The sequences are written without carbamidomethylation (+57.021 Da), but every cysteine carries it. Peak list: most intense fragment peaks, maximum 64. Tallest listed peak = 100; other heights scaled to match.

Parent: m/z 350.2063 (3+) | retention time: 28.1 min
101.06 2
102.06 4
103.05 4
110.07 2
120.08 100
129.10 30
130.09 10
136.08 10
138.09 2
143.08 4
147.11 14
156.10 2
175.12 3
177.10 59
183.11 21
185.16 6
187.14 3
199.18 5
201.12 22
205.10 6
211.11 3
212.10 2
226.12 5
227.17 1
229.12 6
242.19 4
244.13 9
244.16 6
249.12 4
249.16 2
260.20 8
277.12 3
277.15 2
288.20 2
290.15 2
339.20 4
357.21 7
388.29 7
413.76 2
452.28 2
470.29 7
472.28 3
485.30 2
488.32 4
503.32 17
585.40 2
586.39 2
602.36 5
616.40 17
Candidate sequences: {"GFEVIDKIK": 0.99}
Calculated monoisotopic mass: 1047.5964 Da
Precursor mass error: +0.6 ppm
Backbone bonds with an ion: 6 of 8
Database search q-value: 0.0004
Neutral mass: 1047.597 Da
Explained peaks:
| m/z | ion |
|---|---|
| 120.08 | Imm-F |
| 177.10 | a2 |
| 129.10 | y1-H2O |
| 201.12 | int EV-CO |
| 616.40 | y5 |
| 503.32 | y4 |
| 147.11 | y1 |
| 130.09 | y1-NH3 |
| 244.13 | int DK |
| 260.20 | y2 |
| 388.29 | y3 |
| 229.12 | int EV |
| 205.10 | b2 |
| 102.06 | Imm-E |
| 249.12 | int FE-CO |
| 242.19 | y2-H2O |
| 211.11 | int EV-H2O |
| 277.12 | int FE |
| 413.76 | y7-H2O++ |
| 485.30 | y4-H2O |

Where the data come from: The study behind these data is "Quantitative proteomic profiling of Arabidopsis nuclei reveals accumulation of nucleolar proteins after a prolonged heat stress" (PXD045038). Taxon: Arabidopsis thaliana. Recorded for this sample: strain: Col-0; material: seedling nuclei; time: 15-day-old seedlings; medium: MS medium with 1% sucrose; extract: nuclear protein extract. The digest was prepared with trypsin. Source instrument: Q Exactive Plus.